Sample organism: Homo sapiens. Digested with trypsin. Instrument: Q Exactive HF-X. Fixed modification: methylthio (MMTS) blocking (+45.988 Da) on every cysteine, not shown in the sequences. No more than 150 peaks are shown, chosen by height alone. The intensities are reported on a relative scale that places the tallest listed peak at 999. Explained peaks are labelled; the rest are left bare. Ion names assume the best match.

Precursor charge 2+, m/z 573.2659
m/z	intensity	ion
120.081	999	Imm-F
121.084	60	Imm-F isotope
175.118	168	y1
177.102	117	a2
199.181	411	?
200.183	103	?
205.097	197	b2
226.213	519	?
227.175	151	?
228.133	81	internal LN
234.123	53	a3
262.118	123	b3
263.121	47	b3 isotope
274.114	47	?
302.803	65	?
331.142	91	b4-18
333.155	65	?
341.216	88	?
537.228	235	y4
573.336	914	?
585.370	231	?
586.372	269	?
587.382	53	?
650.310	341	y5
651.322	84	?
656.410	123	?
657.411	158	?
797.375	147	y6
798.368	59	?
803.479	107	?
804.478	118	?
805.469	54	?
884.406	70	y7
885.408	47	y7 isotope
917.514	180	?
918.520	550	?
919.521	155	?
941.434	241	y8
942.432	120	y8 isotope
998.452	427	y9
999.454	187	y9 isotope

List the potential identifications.
FGGSFLNCVR, very high, 99%

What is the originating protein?
Queuosine 5'-phosphate N-glycosylase/hydrolase (QNG1, Q5T6V5), residues 163 to 172.